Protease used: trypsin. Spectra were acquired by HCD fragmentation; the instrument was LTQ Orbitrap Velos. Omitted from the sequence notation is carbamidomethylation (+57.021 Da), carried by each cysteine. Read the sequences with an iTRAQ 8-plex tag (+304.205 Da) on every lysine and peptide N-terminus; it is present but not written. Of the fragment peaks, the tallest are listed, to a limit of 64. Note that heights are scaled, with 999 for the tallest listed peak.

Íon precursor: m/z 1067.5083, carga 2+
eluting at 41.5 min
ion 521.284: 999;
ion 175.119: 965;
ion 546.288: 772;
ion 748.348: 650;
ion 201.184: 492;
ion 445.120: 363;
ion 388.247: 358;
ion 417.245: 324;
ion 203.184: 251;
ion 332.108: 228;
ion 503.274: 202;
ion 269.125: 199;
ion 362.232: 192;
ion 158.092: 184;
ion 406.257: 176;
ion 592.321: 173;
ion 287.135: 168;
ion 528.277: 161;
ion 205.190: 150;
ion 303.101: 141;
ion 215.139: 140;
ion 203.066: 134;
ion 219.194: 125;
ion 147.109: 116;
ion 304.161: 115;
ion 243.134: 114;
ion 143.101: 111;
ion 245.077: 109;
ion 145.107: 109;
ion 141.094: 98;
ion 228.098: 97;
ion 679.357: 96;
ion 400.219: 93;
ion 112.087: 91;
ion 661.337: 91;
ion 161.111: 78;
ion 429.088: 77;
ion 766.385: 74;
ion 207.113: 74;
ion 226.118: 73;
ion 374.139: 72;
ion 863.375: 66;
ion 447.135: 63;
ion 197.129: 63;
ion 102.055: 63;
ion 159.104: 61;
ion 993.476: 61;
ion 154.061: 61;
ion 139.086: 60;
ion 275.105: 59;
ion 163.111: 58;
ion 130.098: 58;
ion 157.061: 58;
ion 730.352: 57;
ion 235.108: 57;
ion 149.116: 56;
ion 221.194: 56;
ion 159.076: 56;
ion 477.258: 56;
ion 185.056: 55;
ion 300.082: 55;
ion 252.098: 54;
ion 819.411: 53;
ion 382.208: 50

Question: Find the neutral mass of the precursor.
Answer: 2133.002 Da, found by subtracting 1.00728 from the m/z and multiplying the difference by 2.

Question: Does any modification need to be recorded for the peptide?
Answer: None to report.

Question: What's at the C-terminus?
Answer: R, that is, arginine.

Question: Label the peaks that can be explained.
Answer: 175.119 y1, 304.161 y2, 417.245 y3, 546.288 y4, 748.348 y6, 863.375 y7, 406.257 b1, 521.284 b2, 592.321 b3, 679.357 b4, 766.385 b5, 158.092 y1-NH3, 287.135 y2-NH3, 400.219 y3-NH3, 528.277 y4-H2O, 503.274 b2-H2O, 819.411 b6-H2O, 993.476 b8-H2O, 159.076 int(AS), 185.056 int(DS-H2O), 203.066 int(DS), 207.113 int(SF-CO), 215.139 int(EL-CO), 235.108 int(SF), 243.134 int(EL), 245.077 int(DE), 332.108 int(SDE), 447.135 int(DSDE), 102.055 imm. E, 112.087 imm. R-NH3

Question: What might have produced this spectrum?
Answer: TDASSASSFLDSDELER
Confidence: confident
Other contenders: nothing close

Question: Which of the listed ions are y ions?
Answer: y1, y2, y3, y4, y6 and y7.

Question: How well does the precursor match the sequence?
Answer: Taking 1067.5081 as the calculated m/z, the error equals +0.2 ppm.

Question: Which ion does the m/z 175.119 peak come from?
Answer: That's y1 at m/z 175.119, in other words the last residue (R), charge 1+.